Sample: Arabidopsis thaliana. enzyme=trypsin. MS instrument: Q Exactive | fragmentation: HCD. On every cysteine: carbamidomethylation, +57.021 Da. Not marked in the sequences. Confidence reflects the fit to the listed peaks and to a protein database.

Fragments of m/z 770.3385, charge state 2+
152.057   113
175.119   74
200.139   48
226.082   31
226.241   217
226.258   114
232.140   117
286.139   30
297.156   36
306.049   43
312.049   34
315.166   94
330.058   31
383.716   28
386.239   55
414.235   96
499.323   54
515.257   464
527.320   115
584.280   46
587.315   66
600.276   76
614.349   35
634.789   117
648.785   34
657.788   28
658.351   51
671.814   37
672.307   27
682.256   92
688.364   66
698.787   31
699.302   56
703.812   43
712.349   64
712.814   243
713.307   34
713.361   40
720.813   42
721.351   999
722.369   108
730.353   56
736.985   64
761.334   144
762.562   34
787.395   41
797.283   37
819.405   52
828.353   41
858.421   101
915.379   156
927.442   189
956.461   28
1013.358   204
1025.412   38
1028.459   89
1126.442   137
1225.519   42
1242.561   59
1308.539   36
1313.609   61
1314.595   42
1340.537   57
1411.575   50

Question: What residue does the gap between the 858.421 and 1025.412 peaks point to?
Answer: The observed gap, 166.991, agrees with the residue mass of serine (S) with phosphorylation, 166.998.

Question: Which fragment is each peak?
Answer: 175.12 y1; 232.14 y2; 515.26 y5; 682.26 y6; 797.28 y7; 1013.36 y9; 1126.44 y10; 1225.52 y11; 1340.54 y12; 1411.58 y13; 200.14 b2; 315.17 b3; 414.24 b4; 527.32 b5; 614.35 b6; 858.42 b8; 1025.41 b9; 1308.54 b12; 584.28 y6-98; 699.30 y7-98; 828.35 y8-98; 915.38 y9-98; 1028.46 y10-98; 1242.56 y12-98; 1313.61 y13-98; 297.16 b3-18; 927.44 b9-98; 386.24 a4; 499.32 a5; 721.35 prec-98(2+); 761.33 prec-18(2+); 286.14 int(ADV)

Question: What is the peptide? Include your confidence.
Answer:
#1 KADVLSEDS(ph)PGEGR	99%

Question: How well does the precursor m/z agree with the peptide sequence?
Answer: The calculated m/z comes out at 770.3380, for an error of +0.7 ppm.

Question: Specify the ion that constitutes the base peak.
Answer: Identity of m/z 721.351: prec-98(2+) - the whole peptide after loss of phosphoric acid.

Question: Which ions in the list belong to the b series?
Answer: b2, b3, b4, b5, b6, b8, b9 and b12.